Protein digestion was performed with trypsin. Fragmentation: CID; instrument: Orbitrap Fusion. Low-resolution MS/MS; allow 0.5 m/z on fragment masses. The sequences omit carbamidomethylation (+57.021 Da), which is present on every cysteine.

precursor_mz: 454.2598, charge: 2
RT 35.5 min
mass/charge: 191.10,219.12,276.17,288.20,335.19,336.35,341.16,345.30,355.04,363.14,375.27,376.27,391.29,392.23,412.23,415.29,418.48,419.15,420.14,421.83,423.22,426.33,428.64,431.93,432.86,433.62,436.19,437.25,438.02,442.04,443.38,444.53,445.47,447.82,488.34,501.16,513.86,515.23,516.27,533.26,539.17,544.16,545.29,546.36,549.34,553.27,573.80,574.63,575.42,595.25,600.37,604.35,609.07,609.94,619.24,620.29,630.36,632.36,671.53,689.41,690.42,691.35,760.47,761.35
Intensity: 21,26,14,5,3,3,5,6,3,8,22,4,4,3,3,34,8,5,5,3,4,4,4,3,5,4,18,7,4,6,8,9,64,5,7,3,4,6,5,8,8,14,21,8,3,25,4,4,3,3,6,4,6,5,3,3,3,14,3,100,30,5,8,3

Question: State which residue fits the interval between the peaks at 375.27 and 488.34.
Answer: Observed difference: 113.07. Matching residue: leucine or isoleucine (L/I). Residue mass: 113.08.

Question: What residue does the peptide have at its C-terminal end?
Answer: R, arginine.

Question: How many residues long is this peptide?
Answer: Length: 9 residues.

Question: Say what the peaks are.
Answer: y3 +VTR (375.27); y4 +I (488.34); y5 +G (545.29); y7 +GS (689.41); y8 +A (760.47); b2 +FA (219.12); b4 +GS (363.14); b6 +GI (533.26); b6-18 (515.23); a2 (191.10); a4 (335.19); b3 or y2 (276.17); y6 or b7 (632.36); precursor-18^2 (445.47); y3 M+1 (376.27); y5 M+1 (546.36); y7 M+1 (690.42); y8 M+1 (761.35)

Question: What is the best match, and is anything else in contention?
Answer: FAGSGIVTR
Est. probability: 99%